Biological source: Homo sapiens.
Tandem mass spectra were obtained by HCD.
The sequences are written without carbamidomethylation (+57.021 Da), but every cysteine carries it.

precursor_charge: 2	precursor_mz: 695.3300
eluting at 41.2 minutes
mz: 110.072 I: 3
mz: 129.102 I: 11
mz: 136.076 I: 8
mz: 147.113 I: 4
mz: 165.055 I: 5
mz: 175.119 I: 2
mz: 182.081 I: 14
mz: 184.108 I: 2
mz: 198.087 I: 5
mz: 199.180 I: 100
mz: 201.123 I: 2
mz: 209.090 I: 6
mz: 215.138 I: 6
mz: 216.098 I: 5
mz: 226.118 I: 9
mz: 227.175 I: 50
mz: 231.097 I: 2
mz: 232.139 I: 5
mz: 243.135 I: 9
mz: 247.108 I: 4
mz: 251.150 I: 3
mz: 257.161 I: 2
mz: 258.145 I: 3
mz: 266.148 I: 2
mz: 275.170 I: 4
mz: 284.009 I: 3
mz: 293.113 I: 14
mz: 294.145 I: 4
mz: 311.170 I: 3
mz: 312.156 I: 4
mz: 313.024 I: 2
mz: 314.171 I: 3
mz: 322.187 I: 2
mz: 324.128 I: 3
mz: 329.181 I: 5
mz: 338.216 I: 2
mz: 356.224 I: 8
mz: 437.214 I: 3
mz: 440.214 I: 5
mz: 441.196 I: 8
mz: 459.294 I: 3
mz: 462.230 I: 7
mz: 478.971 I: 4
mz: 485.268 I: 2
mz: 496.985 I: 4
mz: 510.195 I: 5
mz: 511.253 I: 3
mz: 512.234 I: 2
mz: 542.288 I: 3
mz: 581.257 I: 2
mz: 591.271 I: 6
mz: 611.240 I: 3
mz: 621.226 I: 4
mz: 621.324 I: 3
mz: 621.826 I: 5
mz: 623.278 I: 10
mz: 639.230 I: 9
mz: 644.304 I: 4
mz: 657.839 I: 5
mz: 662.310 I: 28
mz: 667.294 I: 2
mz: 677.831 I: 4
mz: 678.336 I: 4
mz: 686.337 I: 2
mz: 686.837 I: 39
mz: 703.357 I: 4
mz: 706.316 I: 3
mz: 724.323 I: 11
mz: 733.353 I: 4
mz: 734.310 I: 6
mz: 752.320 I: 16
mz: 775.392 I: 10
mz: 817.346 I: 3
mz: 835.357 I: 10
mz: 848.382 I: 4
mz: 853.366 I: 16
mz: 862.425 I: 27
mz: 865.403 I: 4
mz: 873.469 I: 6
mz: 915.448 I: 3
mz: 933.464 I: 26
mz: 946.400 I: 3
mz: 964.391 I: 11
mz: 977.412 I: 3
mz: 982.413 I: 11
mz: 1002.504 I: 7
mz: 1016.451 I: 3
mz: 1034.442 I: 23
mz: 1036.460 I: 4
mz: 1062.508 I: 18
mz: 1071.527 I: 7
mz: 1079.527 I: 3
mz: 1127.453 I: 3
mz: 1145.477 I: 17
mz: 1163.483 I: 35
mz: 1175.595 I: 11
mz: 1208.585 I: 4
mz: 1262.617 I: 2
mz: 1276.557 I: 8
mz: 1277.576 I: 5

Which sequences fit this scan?
LLEGEDAHLTQ(+0.98)Y (0.99)

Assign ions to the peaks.
y1 = 182.081 | y5 = 662.310 | y6 = 733.353 | y7 = 848.382 | y8 = 977.412 | y9 = 1034.442 | y10 = 1163.483 | y11 = 1276.557 | b2 = 227.175 | b3 = 356.224 | b5 = 542.288 | b8 = 865.403 | b10 = 1079.527 | b11 = 1208.585 | y2-H2O = 293.113 | y5-H2O = 644.304 | y9-H2O = 1016.451 | y10-H2O = 1145.477 | a2 = 199.180 | precursor-H2O^2 = 686.337 | AHL internal = 322.187 | DAH internal = 324.128 | DAHL internal = 437.214 | imm H = 110.072 | imm Y = 136.076

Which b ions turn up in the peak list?
b2, b3, b5, b8, b10 and b11.